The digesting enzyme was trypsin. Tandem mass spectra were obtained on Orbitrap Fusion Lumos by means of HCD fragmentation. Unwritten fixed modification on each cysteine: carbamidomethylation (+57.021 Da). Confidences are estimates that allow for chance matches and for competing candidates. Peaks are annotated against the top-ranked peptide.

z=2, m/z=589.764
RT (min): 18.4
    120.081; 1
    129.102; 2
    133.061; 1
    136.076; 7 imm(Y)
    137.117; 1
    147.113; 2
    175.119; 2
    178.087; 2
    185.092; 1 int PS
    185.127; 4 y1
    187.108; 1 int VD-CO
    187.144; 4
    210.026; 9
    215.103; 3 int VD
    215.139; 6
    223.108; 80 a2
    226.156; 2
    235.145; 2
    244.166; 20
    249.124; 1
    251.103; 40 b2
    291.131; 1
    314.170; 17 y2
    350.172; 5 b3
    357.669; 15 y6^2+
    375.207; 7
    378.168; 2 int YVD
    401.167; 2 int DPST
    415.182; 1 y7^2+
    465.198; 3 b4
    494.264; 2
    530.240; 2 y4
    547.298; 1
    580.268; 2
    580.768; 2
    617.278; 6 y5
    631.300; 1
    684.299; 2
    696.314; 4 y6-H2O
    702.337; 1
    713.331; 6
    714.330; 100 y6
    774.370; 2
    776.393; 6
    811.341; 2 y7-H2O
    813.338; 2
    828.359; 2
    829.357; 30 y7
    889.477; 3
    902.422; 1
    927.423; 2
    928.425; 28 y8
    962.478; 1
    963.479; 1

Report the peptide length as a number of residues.
Residue count: 10.

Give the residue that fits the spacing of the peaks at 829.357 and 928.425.
The gap is 99.068, which matches valine (V), residue mass 99.068.

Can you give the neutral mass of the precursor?
The value is 1177.513 Da, the product of (m/z − 1.00728) and 2.

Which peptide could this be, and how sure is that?
SYVDPSTDER[Label:13C(6)15N(4)]
Confidence: 99%